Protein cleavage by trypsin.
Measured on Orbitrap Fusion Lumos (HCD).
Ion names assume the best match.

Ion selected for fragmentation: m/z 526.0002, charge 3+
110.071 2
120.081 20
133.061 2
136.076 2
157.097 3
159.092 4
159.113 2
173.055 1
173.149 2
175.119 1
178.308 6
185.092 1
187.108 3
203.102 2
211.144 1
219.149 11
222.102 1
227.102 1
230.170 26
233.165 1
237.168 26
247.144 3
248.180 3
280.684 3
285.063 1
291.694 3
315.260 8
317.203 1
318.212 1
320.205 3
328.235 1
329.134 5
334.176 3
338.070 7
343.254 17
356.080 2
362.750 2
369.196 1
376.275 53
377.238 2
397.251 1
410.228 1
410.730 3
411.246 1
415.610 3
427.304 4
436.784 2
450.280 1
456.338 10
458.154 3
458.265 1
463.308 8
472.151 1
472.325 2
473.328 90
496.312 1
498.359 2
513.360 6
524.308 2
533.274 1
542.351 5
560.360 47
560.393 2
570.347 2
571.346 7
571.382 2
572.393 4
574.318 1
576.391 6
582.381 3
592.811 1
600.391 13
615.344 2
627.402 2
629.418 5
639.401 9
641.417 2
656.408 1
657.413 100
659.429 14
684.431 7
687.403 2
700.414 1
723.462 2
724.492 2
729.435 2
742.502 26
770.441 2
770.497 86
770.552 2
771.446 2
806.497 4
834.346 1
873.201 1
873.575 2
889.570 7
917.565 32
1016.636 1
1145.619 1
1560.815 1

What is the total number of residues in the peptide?
11 residues.

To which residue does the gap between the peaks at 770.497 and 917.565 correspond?
The match is phenylalanine (F): gap 147.068, residue mass 147.068.

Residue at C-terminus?
K (lysine).

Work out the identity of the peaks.
b5	657.413
y2	473.328
b6	770.497
y1	376.275
y3	560.360
b7	917.565
a6	742.502
y2++	237.168
tag ion	230.170
immonium F	120.081
b1	343.254
y4	659.429
b4	600.391
int(FV-CO)	219.149
b2	456.338
b5-H2O	639.401
a1	315.260
a7	889.570
b3	513.360
a5	629.418
y3-H2O	542.351
y5	806.497
a4	572.393
y3++	280.684
int(FV)	247.144
b4-H2O	582.381
int(VS)	187.108
int(SP-CO)	157.097
int(FVS)	334.176
y4-H2O	641.417
int(VS-CO)	159.113
b8	1016.636
int(SP)	185.092

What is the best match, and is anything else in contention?
[TMT6plex]-IIGSGIFVSPK[TMT6plex] [confident, 99%]

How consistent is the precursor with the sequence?
Theoretical m/z 526.0007; mass error -0.9 ppm.

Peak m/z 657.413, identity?
m/z: 657.413 | Ion: b5 | Description: the first 5 residues (IIGSG), charge 1+